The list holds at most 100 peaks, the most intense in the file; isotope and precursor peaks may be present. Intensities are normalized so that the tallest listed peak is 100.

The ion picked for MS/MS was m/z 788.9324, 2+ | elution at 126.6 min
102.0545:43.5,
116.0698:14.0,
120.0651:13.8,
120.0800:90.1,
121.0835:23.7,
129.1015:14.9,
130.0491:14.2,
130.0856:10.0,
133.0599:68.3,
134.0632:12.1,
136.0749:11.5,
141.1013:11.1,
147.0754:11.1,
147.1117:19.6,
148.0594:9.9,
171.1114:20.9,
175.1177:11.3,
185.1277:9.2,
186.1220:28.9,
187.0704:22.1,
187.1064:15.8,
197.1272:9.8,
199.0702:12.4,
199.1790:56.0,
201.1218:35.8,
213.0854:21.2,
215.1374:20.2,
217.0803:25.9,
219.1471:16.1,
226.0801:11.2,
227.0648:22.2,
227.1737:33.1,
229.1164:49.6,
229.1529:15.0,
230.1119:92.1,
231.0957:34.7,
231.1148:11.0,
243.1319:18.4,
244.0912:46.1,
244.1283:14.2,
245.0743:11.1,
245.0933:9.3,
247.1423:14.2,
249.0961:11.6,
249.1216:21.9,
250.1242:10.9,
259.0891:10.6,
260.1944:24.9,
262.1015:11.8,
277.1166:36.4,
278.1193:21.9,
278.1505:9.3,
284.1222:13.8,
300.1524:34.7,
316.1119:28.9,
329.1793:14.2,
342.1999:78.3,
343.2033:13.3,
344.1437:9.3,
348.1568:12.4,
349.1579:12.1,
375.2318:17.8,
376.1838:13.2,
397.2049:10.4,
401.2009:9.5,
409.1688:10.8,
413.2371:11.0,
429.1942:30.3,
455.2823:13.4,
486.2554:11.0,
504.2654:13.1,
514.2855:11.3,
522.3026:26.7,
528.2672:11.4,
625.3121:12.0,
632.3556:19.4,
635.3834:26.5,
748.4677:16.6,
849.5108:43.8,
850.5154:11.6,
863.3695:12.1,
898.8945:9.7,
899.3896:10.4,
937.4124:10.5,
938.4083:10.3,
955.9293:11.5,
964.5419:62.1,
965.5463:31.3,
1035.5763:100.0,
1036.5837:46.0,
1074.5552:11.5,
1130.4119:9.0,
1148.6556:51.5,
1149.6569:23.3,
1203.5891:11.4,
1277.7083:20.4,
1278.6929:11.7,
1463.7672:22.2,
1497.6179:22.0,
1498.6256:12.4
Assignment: IGEELADTLIFSLR - 0.99
Precursor error: -0.4 ppm | Intensity explained: 35%
Assignments: y1 (175.1177), y3 (375.2318), y4 (522.3026), y5 (635.3834), y6 (748.4677), y7 (849.5108), y8 (964.5419), y9 (1035.5763), y10 (1148.6556), y11 (1277.7083), y13 (1463.7672), b2 (171.1114), b3 (300.1524), b4 (429.1942), a4 (401.2009), internal GEE (316.1119), imm(E) (102.0545), imm(F) (120.0800), imm(F) 13C (121.0835), y7 13C (850.5154), y8 13C (965.5463), y9 13C (1036.5837), y10 13C (1149.6569)

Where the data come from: Sample origin: Blautia producta ATCC 27340 = DSM 2950. Cells were lysed by freeze-thaw in guanidine buffer. Large proteins were depleted by ACN precipitation with NaCl/TFA (acidic) or TEAB (basic). Samples were trypsin-digested for bottom-up C18 nanoLC-MS/MS (Q Exactive Plus, DDA HCD) or run intact by top-down C4 LC-FAIMS-MS/MS (Orbitrap Fusion Lumos). Sample conditions: strain: DSM 2950; genome: CP039126; material: cells; time: exponential phase; medium: YCFA; extract: low-molecular-weight fraction, basic depletion (ACN/TEAB). Digestion was done with trypsin. The technique used to fragment the peptides was HCD.